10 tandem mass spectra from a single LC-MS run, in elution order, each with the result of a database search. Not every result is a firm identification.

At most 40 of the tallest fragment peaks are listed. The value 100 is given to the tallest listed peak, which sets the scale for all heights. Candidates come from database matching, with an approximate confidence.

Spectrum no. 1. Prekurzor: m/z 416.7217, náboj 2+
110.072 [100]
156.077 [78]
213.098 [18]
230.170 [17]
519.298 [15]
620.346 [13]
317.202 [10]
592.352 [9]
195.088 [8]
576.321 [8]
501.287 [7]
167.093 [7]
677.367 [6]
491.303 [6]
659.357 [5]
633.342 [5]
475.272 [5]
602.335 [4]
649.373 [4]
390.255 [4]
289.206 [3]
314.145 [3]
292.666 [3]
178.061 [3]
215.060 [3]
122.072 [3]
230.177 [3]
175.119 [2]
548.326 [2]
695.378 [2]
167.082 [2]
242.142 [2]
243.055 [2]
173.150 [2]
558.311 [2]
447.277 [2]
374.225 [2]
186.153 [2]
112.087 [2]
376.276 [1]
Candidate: no confident match

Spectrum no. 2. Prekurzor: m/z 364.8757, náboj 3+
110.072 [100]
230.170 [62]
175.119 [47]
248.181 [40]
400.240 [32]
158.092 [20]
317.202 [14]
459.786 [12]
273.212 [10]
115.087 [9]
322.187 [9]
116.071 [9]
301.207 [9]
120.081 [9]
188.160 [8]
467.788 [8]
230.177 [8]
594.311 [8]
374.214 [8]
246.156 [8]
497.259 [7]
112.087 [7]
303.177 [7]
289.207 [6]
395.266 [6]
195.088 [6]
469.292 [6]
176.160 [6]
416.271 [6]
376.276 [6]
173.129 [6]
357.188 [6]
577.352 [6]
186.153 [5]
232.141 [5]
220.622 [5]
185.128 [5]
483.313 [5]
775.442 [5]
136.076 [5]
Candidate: no reliable match

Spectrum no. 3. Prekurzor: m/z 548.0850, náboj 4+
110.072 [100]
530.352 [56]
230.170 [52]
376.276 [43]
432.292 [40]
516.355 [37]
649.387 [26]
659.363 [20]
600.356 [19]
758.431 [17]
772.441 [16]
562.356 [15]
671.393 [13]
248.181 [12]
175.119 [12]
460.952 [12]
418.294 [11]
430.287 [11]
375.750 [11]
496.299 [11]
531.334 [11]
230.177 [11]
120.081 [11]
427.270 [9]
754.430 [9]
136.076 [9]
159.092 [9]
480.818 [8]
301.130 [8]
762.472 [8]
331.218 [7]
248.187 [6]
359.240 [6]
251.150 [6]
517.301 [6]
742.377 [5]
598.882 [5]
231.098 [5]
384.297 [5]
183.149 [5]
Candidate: none found

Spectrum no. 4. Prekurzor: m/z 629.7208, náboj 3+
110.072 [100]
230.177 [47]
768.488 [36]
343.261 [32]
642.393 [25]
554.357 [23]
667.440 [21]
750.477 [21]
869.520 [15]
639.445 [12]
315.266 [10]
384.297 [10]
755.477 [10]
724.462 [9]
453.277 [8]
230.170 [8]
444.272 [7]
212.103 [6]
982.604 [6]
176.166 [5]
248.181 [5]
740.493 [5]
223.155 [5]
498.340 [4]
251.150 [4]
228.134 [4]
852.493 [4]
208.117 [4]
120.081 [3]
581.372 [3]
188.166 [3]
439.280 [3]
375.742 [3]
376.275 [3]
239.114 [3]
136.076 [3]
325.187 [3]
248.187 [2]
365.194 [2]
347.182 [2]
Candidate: [TMT6plex]-IQQRNITTVVEK[TMT6plex]
Reliability: moderate, 65%
Assignments:
- 230.17: cleaved tag
- 315.27: a1+
- 343.26: b1+
- 376.28: y1+
- 444.27: y6-H2O++
- 453.28: y6++
- 581.37: b3-H2O+
- 642.39: b9++
- 755.48: b4+
- 852.49: b5-NH3+
- 869.52: b5+
- 982.60: b6+

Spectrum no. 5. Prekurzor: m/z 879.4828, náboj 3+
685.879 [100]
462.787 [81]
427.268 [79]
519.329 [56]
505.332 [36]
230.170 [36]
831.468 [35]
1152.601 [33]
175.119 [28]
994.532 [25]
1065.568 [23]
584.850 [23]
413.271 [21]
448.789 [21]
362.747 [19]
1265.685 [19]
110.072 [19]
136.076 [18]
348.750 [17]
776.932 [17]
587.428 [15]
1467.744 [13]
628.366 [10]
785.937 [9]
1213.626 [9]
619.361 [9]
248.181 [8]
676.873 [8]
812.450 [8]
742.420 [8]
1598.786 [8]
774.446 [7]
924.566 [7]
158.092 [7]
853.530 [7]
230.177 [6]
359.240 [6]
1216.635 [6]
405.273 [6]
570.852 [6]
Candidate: unknown

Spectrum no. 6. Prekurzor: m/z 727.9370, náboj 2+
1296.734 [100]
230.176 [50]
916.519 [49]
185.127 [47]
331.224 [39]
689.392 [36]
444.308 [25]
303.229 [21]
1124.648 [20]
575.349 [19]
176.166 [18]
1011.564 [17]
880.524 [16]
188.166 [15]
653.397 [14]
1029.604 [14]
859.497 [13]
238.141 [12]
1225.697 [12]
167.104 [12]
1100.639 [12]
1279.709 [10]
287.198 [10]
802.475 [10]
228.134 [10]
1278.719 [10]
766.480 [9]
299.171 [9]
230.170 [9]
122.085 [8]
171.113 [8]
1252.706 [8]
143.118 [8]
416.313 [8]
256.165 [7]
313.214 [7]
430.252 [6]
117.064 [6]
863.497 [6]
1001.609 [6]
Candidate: unidentified

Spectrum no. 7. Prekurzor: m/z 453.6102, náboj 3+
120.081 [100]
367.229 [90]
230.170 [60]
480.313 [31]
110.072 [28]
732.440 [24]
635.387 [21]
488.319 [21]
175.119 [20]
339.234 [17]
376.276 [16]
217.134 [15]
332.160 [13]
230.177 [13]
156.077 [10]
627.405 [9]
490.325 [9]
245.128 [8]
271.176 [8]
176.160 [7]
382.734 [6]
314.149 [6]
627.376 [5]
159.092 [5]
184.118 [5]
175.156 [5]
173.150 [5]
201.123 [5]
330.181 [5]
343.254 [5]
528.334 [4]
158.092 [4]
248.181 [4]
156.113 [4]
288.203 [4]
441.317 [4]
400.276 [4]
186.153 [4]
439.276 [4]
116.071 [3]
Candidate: [TMT6plex]-HIFPFSLIR
Reliability: high, 95%
Assignments:
- 110.07: imm(H)
- 120.08: imm(F)
- 158.09: y1-NH3+
- 175.12: y1+
- 184.12: b1++
- 201.12: SL internal
- 217.13: FP-CO internal
- 230.17: cleaved tag
- 245.13: FP internal
- 271.18: y2-NH3+
- 288.20: y2+
- 314.15: PFS-H2O internal
- 332.16: PFS internal
- 339.23: a1+
- 367.23: b1+
- 480.31: b2+
- 488.32: y4+
- 627.38: b3+
- 635.39: y5+
- 732.44: y6+

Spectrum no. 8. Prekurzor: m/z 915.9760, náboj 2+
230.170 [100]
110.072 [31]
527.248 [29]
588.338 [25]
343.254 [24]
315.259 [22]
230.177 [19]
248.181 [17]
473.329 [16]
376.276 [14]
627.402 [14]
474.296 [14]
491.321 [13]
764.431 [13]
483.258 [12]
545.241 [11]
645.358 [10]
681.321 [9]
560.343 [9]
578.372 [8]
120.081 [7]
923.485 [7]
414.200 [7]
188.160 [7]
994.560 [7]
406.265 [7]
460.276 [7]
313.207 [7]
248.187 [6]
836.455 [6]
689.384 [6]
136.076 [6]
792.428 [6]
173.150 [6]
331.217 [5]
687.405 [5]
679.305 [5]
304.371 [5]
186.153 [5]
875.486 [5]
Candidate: unknown

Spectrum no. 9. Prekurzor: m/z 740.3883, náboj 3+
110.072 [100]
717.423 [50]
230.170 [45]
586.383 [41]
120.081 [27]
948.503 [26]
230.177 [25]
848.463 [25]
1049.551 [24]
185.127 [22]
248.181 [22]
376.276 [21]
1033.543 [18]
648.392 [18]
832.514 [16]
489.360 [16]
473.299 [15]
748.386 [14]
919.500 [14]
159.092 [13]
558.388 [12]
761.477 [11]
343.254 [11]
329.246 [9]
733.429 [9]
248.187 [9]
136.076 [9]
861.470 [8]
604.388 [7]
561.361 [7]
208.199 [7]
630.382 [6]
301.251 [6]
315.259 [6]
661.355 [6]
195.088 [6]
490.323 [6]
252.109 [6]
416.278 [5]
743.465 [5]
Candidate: no reliable match
Some peaks fit a peptide that may have been co-isolated: [TMT6plex]-IFASIAPSIYGHEDIK[TMT6plex] [z=3] - y1+ 376.28, y2+ 489.36, b2+ 490.32, b3+ 561.36, y3+ 604.39, b4+ 648.39, y4+ 733.43, b5+ 761.48, b6+ 832.51

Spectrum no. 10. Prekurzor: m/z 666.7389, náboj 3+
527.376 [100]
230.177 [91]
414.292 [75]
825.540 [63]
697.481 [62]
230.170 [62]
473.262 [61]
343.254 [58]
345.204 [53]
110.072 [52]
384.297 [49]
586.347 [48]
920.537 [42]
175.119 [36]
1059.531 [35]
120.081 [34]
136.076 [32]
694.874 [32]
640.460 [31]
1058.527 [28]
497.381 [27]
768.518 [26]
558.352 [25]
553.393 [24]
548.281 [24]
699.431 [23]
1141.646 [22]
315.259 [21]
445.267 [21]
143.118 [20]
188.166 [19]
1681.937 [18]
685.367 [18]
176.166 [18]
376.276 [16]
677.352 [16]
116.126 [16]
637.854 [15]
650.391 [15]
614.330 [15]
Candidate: unidentified

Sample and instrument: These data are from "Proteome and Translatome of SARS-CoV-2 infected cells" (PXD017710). Species of origin: Homo sapiens. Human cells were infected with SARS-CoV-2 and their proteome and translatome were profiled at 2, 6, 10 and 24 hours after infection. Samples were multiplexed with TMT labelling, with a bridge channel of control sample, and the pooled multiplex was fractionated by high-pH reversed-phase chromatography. The sample: run type: fraction series; material: cells; fraction: 8. Digested with trypsin. MS instrument: Q Exactive HF | fragmentation: HCD.